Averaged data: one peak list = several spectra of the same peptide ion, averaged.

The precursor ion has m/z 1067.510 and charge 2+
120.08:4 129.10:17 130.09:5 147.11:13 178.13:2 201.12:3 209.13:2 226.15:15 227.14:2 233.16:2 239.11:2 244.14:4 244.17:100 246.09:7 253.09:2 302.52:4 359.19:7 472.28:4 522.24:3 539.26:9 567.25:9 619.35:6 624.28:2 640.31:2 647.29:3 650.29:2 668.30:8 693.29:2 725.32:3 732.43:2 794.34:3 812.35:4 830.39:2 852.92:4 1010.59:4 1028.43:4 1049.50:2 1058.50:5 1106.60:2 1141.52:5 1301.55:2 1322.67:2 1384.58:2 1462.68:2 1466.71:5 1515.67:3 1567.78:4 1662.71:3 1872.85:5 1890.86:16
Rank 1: LSNDHTGSSELC(cam)TLFLDPK (high, 99%)
Molecular formula: C91H144N24O33S
Backbone bonds with an ion: 15 of 18
Stretches of unproven order: L1-S2, N3-D4, S9-E10
Peak identities: 244.17 -> y2, 129.10 -> y1-H2O, 1890.86 -> b17, 226.15 -> y2-H2O, 147.11 -> y1, 539.26 -> a5, 567.25 -> b5, 668.30 -> b6, 359.19 -> y3, 619.35 -> y5, 1058.50 -> prec-H2O²⁺, 1466.71 -> y13, 130.09 -> y1-NH3, 1872.85 -> b17-H2O, 1141.52 -> b11, 120.08 -> Imm-F, 472.28 -> y4, 1028.43 -> b10, 812.35 -> b8, 852.92 -> y15²⁺, 1567.78 -> y14, 201.12 -> b2, 725.32 -> b7, 1515.67 -> b14, 522.24 -> internal-C(cam)TLF, 794.34 -> b8-H2O, 1301.55 -> b12, 650.29 -> b6-H2O, 1384.58 -> b13-H2O, 732.43 -> y6, 239.11 -> internal-HT, 253.09 -> internal-DH, 640.31 -> a6, 693.29 -> b13-NH3²⁺, 1322.67 -> y11, 1106.60 -> y9, 227.14 -> y2-NH3

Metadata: Origin (species): Escherichia coli. For these spectra the fragmentation method was HCD.